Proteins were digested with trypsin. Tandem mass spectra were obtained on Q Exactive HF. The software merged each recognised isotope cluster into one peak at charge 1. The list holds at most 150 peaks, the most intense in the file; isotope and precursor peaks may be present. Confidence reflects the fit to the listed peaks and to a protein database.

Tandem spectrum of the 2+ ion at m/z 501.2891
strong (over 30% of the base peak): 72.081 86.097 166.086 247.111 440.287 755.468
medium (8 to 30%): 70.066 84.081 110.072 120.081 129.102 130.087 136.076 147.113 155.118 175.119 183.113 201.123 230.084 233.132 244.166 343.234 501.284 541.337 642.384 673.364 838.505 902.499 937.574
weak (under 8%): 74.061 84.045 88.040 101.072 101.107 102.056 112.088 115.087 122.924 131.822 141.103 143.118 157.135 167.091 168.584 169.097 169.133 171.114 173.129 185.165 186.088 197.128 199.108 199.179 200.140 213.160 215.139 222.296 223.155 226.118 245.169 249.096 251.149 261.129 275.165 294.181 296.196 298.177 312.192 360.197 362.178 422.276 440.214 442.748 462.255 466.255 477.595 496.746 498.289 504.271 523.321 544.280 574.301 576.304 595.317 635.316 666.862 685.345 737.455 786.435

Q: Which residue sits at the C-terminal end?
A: K (lysine).

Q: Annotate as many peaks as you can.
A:
- 147.113: y1 +K
- 343.234: y3 +PV
- 440.287: y4 +P
- 541.337: y5 +T
- 642.384: y6 +T
- 755.468: y7 +L
- 902.499: y8 +M[Oxidation]
- 247.111: b2 +VM[Oxidation]
- 360.197: b3 +L
- 129.102: y1-H2O
- 130.087: y1-NH3
- 422.276: y4-H2O
- 523.321: y5-H2O
- 737.455: y7-H2O
- 838.505: y8-CH4SO
- 442.748: y8-H2O 2+
- 183.113: b2-CH4SO
- 296.196: b3-CH4SO
- 498.289: b5-CH4SO
- 544.280: b5-H2O
- 169.133: int(PV-CO)
- 171.114: int(TP-CO)
- 197.128: int(PV)
- 199.108: int(TP)
- 215.139: int(LT)
- 233.132: int(M[Oxidation]L-CO)
- 261.129: int(M[Oxidation]L)
- 294.181: int(PPV)
- 362.178: int(M[Oxidation]LT)
- 70.066: immonium P
- 72.081: immonium V
- 74.061: immonium T
- 84.081: immonium K-NH3
- 86.097: immonium L/I
- 101.107: immonium K

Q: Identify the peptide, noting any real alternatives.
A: VM[Oxidation]LTTPPVK
P(correct): 0.99

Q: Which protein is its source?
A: Uncharacterized protein (SMACR_00711, A0A8S8ZSX0), residues 81 to 89.

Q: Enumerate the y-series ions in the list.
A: y1, y3, y4, y5, y6, y7 and y8.

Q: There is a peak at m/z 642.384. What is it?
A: The signal at m/z 642.384 corresponds to y6, namely the last 6 residues (TTPPVK), charge 1+.